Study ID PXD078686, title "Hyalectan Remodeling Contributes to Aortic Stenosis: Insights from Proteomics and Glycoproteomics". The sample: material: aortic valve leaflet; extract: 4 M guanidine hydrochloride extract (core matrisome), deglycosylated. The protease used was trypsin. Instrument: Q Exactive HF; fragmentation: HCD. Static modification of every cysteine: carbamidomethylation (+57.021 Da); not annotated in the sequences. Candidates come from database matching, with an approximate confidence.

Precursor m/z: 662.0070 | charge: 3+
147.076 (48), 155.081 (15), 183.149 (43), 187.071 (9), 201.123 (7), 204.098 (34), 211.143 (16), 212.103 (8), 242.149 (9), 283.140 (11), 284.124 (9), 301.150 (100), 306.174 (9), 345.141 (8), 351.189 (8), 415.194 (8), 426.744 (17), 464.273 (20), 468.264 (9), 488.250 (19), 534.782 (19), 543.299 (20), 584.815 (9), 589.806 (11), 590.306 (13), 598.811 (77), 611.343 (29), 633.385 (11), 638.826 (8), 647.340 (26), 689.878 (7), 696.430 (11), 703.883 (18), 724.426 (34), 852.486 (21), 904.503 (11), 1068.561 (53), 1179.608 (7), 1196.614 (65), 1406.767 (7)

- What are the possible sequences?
  RGHLFLQTDQPIYNPGQ
Est. probability: 99%

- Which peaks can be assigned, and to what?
  y1 at 147.076 | internal PG at 155.081 | internal PI-CO at 183.149 | y2-NH3 at 187.071 | y2 at 204.098 | internal PI at 211.143 | internal NP at 212.103 | internal LQ at 242.149 | y3-H2O at 283.140 | y3-NH3 at 284.124 | y3 at 301.150 | b5++ at 306.174 | internal QTD at 345.141 | b3 at 351.189 | y4 at 415.194 | b7++ at 426.744 | b4 at 464.273 | b8-H2O++ at 468.264 | internal PIYN at 488.250 | b9++ at 534.782 | b10-H2O++ at 589.806 | b10-NH3++ at 590.306 | b10++ at 598.811 | b5 at 611.343 | b11-NH3++ at 638.826 | b11++ at 647.340 | a6 at 696.430 | b12++ at 703.883 | b6 at 724.426 | b7 at 852.486 | b9 at 1068.561 | b10 at 1196.614 | b12 at 1406.767

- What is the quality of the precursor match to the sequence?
  The calculated m/z comes out at 662.0060, for an error of +1.5 ppm.

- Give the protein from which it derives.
  Complement C4-A (C4A, P0C0L4), residues 138 to 154 (other genes whose proteins hold it: 1).